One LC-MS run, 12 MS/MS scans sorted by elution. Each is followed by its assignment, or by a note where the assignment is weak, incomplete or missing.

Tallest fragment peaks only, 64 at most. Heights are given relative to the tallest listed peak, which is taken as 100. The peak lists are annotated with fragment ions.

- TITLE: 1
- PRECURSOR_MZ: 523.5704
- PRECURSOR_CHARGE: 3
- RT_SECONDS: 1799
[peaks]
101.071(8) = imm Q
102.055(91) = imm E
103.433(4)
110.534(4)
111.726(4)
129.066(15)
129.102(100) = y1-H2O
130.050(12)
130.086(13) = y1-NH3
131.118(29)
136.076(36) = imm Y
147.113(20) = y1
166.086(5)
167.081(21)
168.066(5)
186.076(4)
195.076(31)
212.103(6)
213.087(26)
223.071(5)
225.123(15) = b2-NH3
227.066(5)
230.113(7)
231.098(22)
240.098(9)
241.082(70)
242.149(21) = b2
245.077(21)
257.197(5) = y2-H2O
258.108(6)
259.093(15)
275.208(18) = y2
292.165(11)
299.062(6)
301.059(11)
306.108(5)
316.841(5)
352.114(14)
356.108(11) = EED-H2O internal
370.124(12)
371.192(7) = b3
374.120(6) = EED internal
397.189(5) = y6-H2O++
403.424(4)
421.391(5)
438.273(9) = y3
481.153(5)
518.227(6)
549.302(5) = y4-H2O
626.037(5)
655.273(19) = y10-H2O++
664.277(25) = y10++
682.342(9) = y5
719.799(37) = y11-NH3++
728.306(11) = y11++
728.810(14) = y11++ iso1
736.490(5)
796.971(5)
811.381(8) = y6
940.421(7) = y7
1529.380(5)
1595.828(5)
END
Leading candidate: IQEEEEEDEYKK (confidence 0.99)
Modifications: none | Chemical formula: C66H101N15O29 | Monoisotopic mass: 1567.6890 Da

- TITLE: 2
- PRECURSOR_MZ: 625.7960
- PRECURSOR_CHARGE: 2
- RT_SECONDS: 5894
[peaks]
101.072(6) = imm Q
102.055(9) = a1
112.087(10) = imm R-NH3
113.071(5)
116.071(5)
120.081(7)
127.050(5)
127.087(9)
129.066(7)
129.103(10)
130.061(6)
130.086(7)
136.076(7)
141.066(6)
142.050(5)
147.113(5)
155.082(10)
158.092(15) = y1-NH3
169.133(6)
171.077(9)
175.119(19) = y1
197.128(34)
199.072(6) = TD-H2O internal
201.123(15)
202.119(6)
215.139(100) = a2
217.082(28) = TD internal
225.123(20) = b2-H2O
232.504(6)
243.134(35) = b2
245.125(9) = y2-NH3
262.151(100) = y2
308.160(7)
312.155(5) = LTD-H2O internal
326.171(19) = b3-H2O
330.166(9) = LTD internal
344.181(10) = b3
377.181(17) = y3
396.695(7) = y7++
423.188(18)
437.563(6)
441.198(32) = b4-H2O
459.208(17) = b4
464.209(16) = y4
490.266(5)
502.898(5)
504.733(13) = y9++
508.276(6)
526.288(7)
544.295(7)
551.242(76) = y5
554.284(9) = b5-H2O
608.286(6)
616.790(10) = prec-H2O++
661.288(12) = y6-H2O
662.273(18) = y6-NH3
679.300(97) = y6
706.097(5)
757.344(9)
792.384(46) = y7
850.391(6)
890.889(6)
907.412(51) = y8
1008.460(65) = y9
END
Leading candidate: ELTDIQSSDSR (confidence 0.99)
Modifications: none | Chemical formula: C49H83N15O23 | Monoisotopic mass: 1249.5786 Da

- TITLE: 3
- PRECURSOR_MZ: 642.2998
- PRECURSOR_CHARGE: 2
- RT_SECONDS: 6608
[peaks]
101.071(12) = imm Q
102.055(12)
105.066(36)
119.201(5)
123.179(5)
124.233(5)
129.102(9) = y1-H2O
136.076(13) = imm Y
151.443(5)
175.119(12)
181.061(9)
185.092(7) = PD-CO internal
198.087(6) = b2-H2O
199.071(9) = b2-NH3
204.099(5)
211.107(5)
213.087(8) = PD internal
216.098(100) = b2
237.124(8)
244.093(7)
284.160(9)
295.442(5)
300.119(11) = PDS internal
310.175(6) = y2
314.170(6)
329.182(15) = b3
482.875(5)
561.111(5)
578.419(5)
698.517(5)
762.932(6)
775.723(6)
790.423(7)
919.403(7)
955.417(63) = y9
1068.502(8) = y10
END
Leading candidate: SQLPDSMSGAYK (confidence 0.90)
Modifications: none | Chemical formula: C54H86N14O20S | Monoisotopic mass: 1282.5864 Da

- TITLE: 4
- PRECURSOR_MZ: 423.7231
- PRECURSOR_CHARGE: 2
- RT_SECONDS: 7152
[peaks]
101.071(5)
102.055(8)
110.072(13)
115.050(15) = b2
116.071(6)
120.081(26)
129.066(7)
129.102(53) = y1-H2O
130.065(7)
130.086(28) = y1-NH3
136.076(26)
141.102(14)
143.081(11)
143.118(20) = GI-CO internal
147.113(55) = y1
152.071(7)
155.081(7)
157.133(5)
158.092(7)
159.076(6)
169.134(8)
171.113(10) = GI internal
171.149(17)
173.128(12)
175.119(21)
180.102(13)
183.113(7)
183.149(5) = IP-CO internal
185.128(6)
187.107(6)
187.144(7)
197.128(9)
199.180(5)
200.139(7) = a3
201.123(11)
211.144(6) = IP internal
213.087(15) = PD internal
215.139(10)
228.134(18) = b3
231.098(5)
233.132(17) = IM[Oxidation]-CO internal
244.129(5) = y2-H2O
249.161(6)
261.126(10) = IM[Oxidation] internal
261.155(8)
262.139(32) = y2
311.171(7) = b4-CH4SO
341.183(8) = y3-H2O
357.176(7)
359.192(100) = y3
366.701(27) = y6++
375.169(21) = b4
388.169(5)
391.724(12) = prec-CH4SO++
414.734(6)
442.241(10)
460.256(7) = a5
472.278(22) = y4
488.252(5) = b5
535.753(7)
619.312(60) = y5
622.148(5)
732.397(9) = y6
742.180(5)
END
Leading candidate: GGIM[Oxidation]IPDK (confidence 0.99)
Modifications: oxidation on M4 | Chemical formula: C36H63N9O12S | Monoisotopic mass: 845.4317 Da

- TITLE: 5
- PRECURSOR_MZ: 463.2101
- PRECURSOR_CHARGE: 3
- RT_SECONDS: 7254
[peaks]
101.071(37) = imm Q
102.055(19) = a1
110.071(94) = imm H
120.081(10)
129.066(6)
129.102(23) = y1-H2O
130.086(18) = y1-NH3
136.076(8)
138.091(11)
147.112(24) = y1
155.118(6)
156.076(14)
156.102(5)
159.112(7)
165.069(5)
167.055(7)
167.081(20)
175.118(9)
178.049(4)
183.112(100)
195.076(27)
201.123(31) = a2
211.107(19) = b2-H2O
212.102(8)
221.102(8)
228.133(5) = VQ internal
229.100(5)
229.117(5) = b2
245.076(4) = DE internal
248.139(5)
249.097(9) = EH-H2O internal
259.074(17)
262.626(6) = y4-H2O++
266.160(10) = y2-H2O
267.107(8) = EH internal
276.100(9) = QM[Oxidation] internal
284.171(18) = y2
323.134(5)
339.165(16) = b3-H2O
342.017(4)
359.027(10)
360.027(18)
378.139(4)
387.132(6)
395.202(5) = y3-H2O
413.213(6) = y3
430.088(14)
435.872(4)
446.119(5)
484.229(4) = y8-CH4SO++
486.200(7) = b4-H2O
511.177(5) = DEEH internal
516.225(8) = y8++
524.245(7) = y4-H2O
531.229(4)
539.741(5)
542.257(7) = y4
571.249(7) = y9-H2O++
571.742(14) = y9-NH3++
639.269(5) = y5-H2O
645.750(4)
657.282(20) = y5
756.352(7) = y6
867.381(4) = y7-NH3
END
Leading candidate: EVQM[Oxidation]QVDEEHK (confidence 0.99)
Modifications: oxidation on M4 | Chemical formula: C56H90N16O23S | Monoisotopic mass: 1386.6085 Da

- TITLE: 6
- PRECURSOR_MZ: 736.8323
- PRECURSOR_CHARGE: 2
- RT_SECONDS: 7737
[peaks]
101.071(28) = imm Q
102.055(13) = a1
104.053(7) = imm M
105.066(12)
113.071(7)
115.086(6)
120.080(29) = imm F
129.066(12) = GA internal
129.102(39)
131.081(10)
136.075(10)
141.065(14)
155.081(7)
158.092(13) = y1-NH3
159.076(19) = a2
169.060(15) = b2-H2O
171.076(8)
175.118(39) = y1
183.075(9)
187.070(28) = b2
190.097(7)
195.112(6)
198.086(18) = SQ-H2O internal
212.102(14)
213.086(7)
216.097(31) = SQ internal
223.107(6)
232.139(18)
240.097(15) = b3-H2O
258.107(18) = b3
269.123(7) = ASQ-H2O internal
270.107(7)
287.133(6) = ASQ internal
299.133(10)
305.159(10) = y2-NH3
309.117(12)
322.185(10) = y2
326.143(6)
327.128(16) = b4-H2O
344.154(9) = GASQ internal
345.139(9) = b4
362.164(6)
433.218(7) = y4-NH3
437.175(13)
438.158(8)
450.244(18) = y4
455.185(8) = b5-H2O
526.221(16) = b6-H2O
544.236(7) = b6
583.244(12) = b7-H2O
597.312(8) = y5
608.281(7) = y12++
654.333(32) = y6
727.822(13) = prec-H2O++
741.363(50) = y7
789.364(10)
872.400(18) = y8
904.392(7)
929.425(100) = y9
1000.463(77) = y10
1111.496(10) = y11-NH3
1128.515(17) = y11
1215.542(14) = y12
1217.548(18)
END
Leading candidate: EGASQAGMSGFGAFR (confidence 0.99)
Modifications: none | Chemical formula: C62H93N19O21S | Monoisotopic mass: 1471.6514 Da

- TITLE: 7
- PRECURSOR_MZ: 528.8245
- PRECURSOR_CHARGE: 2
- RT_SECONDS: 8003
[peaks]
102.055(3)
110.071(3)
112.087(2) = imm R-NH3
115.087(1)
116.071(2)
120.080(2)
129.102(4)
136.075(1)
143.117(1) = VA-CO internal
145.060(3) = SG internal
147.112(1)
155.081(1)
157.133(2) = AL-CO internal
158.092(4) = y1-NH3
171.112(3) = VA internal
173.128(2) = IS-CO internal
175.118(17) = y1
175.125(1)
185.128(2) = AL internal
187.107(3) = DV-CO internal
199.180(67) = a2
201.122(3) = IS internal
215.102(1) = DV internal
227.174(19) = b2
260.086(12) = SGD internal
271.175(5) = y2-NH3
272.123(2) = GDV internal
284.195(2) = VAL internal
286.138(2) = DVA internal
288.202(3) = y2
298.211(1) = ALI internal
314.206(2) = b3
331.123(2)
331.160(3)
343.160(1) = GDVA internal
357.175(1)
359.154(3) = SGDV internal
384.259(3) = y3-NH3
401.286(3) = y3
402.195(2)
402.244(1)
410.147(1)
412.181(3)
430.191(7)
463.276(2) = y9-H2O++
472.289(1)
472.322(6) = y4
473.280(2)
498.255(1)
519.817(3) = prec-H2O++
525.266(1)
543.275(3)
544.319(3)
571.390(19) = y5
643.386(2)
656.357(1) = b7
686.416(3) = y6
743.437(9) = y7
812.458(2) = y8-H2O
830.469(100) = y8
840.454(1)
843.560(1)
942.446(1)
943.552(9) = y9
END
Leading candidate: IISGDVALIR (confidence 0.99)
Modifications: none | Chemical formula: C47H85N13O14 | Monoisotopic mass: 1055.6339 Da

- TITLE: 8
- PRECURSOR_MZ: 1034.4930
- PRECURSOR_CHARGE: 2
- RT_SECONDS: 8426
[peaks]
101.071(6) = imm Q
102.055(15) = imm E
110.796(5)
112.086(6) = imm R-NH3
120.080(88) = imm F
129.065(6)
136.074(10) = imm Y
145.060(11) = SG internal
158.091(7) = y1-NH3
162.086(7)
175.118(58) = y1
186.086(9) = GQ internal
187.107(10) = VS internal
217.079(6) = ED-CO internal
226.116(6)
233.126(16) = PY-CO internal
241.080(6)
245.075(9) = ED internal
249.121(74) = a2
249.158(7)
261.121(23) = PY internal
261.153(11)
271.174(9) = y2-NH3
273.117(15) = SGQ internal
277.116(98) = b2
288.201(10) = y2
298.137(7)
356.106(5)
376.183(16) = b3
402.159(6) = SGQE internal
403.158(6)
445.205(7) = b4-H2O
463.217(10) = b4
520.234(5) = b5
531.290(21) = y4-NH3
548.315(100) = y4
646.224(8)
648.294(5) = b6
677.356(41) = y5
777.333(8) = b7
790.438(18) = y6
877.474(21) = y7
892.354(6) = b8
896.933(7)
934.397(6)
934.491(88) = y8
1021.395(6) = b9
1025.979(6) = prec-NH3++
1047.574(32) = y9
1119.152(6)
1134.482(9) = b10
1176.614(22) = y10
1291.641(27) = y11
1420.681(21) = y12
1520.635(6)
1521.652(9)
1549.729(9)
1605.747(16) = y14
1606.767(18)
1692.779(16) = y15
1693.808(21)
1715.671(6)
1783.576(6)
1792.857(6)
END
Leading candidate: FEVSGQEDEIGSIEPYLR (confidence 0.99)
Modifications: none | Chemical formula: C91H138N22O33 | Monoisotopic mass: 2066.9797 Da

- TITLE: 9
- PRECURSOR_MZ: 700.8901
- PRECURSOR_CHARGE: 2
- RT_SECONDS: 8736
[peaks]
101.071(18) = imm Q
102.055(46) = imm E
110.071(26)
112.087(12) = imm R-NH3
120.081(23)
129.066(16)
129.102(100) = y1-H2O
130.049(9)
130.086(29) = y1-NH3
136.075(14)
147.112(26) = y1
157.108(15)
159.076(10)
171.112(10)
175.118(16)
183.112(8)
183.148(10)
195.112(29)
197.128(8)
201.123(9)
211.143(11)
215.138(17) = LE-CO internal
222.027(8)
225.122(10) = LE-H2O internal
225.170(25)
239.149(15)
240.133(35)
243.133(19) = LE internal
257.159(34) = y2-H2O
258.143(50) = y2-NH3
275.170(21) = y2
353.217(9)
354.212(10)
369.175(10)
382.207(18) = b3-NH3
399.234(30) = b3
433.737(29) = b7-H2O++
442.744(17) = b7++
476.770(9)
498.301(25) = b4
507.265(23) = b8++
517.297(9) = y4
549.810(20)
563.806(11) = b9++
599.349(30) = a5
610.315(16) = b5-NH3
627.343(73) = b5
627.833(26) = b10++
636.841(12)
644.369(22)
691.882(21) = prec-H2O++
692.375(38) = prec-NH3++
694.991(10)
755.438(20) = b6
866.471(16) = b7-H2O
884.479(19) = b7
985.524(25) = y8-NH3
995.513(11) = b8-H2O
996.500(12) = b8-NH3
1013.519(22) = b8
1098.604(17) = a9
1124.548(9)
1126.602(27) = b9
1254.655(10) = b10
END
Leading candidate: RLEVEKEELQK (confidence 0.99)
Modifications: none | Chemical formula: C60H105N17O21 | Monoisotopic mass: 1399.7671 Da

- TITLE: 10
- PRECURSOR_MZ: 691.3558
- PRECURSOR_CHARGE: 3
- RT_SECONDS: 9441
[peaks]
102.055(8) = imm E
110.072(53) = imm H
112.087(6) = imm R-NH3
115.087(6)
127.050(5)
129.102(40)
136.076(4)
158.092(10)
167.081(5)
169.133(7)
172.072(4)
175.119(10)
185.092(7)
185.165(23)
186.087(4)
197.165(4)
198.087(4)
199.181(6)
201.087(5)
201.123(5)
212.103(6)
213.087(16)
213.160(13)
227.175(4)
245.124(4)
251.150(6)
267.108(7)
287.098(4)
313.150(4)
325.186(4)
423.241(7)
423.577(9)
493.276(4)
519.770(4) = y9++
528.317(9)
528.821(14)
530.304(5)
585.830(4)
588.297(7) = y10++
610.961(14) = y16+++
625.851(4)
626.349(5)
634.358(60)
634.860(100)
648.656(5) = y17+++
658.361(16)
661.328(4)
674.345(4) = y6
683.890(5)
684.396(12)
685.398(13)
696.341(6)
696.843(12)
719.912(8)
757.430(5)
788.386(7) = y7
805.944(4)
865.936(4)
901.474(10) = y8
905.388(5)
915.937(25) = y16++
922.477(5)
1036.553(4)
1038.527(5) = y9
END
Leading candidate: KLPNTEVDHHLNAIAERD (confidence 0.90)
Modifications: none | Chemical formula: C88H142N28O30 | Monoisotopic mass: 2071.0447 Da

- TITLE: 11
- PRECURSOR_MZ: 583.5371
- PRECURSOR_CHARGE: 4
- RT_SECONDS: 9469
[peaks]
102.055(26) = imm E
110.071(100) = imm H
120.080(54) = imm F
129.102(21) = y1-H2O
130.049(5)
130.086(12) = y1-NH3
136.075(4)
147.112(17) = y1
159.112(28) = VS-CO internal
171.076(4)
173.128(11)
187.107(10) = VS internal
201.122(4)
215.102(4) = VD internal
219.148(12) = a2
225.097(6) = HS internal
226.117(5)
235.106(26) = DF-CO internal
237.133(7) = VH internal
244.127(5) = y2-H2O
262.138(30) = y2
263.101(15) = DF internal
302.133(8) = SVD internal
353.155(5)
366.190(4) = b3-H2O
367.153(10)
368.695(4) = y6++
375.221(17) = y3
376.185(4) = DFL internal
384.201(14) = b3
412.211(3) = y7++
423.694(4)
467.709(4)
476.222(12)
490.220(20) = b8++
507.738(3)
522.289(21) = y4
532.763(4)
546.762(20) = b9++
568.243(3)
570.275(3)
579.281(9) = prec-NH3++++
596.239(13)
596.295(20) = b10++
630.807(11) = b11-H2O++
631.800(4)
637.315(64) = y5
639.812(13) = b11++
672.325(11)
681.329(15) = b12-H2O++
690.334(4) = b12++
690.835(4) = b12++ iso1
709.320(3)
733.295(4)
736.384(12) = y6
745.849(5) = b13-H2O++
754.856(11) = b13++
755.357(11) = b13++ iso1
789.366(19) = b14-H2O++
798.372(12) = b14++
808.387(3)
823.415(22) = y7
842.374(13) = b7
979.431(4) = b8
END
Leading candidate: FVHSENQHLVSTESVDFLDK (confidence 0.99)
Modifications: none | Chemical formula: C103H155N27O35 | Monoisotopic mass: 2330.1179 Da

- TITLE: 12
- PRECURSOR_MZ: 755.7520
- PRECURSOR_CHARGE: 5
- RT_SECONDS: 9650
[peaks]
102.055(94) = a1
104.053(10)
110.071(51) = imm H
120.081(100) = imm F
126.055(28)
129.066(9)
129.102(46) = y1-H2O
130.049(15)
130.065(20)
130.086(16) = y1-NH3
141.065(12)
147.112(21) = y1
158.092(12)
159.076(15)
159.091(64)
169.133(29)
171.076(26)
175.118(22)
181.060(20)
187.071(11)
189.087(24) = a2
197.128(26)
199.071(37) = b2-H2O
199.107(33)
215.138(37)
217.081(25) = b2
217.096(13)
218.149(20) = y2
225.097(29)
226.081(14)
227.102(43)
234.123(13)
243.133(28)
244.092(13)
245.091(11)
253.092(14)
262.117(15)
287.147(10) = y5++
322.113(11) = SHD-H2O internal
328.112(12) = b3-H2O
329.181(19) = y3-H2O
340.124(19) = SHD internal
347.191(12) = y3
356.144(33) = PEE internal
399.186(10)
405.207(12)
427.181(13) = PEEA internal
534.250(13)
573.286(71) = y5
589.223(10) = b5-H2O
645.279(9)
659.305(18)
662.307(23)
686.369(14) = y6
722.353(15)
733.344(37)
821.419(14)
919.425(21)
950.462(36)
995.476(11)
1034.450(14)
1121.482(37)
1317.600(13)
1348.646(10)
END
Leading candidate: ESENFNASEIEIVSHDSHADKSDFTGELLPEEAK (confidence 0.60)
Another precursor seems to contribute: KLDFSMVEPVSDWAQETER, charge 3, m/z 756.36; its peaks: y1 175.118, y3 405.207, y4 534.250, y5 662.307, b6 722.353, y6 733.344, b7 821.419, y7 919.425, b8 950.462, y8 1034.450, y9 1121.482, y11 1317.600, b12 1348.646

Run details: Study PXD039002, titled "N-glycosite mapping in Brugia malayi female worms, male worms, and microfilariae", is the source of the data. The sample analysed here came from Brugia malayi. The sample: material: whole worms; time: adult male; treatment: PNGase F deglycosylation in 18O water; extract: total tryptic peptides (no enrichment). Protease used: trypsin. The data come from Q Exactive.